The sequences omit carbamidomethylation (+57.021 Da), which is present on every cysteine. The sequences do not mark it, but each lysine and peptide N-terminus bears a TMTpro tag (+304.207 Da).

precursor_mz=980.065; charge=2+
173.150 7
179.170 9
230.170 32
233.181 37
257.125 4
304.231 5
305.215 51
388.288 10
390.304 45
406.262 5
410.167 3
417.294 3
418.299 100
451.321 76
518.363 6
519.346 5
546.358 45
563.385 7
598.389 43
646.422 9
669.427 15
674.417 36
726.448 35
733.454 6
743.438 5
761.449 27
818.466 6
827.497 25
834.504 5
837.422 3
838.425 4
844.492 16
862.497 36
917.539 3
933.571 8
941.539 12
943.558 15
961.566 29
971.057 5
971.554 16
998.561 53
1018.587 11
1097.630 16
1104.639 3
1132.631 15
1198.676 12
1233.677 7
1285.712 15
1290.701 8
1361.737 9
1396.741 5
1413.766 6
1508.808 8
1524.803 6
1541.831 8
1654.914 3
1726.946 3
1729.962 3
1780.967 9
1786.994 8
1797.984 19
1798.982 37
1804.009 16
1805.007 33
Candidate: IQQSTVGNTGAFK
Confidence in the match: 99%
Share of listed intensity explained: 76% | Protein: Phosphatidylinositol 4,5-bisphosphate 3-kinase catalytic subunit gamma isoform (PIK3CG, P48736) | Residues whose order the peaks leave open: none
Interpreted peaks: b1 at 418.299; y1 at 451.321; y7 at 998.561; intact tag at 305.215; a1 at 390.304; b2 at 546.358; y2 at 598.389; b3 at 674.417; b5 at 862.497; y4 at 726.448; b6 at 961.566; b4 at 761.449; y5 at 827.497; b5-H2O at 844.492; y8 at 1097.630; precursor-NH3++ at 971.554; y3 at 669.427; b8 at 1132.631; b6-H2O at 943.558; y10 at 1285.712; y6 at 941.539; y9 at 1198.676; b7 at 1018.587; b11 at 1361.737; a3 at 646.422; b12 at 1508.808; a6 at 933.571; y12 at 1541.831; b10 at 1290.701; b9 at 1233.677; a2 at 518.363; y12-NH3 at 1524.803; y11 at 1413.766; a4 at 733.454; b4-H2O at 743.438; precursor-H2O++ at 971.057; a5 at 834.504; y11-NH3 at 1396.741; internal QQ at 257.125; a8 at 1104.639

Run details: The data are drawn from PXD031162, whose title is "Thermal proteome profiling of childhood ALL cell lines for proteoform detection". The sample comes from Homo sapiens. Cells heated 3 min at 8 temperatures (41–63 °C), freeze-thaw lysis, soluble fraction digested with Lys-C/trypsin, TMTpro 16-plex labeled (two cell lines per set), HiRIEF fractionation (pI 3-10), nanoLC C18 on Q Exactive HF, DDA top5 HCD. Recorded for this sample: material: cells; health: childhood B cell precursor acute lymphoblastic leukemia; extract: soluble protein after heat treatment; fraction: 56. Proteolytic enzyme: trypsin. The measurements used Q Exactive HF as the mass spectrometer and HCD for fragmentation.